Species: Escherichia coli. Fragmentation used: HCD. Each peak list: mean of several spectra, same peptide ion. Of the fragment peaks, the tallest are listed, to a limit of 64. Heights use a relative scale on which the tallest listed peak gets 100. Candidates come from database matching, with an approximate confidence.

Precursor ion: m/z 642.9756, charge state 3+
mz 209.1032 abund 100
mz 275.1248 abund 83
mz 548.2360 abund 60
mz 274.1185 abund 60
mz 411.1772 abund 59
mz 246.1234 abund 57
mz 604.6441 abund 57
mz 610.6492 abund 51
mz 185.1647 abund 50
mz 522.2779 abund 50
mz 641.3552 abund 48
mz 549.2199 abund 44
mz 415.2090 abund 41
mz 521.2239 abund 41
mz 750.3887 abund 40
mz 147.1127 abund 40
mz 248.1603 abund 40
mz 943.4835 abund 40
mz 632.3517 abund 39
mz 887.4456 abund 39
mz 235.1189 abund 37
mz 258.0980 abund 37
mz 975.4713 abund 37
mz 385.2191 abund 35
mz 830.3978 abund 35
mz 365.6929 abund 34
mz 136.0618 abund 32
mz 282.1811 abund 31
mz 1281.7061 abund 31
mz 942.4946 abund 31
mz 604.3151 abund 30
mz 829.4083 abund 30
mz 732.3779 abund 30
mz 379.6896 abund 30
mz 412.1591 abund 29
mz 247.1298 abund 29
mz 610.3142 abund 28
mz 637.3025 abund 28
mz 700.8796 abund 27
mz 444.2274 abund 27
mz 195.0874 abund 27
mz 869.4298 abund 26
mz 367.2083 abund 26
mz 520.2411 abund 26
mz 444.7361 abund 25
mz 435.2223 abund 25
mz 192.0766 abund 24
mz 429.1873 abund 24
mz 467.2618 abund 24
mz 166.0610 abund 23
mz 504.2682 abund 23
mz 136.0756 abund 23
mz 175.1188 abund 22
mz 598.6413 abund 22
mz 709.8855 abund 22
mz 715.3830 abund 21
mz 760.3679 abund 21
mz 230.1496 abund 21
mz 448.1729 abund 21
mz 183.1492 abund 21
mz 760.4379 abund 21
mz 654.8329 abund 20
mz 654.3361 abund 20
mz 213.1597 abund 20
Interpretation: QYHHPLAIHLDHHT[+79.9663]K
Estimated probability: 95%
PTMs: phosphorylation on T14; Chemical formula: C84H124N27O24P; Calculated monoisotopic mass: 1925.9050 Da; Bonds covered: 2 of 14; Protein match: D-tagatose-1,6-bisphosphate aldolase subunit GatY (gatY, P0C8J6); Protein's organism: Escherichia coli; Residues whose order the peaks leave open: Q1-H3, H4-T14
Peak assignments:
mz,ion
275.1248,b4-NH3++
548.2360,b4-H2O
274.1185,b2-H2O
411.1772,b3-H2O
610.6492,p-H3PO4+++ iso1
549.2199,b4-NH3
415.2090,b7-H2O++
147.1127,y1
943.4835,b8-NH3
632.3517,y11-H3PO4++
235.1189,int HP
830.3978,b7-NH3
282.1811,int PLA
942.4946,b8-H2O
829.4083,b7-H2O
732.3779,y6-H3PO4
379.6896,b6-H2O++
412.1591,b3-NH3
610.3142,p-H3PO4+++
637.3025,p-NH3+++
700.8796,y12-H3PO4++
869.4298,y7-H3PO4
367.2083,y3-H3PO4
435.2223,y7-H3PO4++
429.1873,b3
504.2682,y4-H3PO4
136.0756,Y immonium
230.1496,y2-H3PO4
448.1729,y3-NH3
654.8329,b11-NH3++
654.3361,b11-H2O++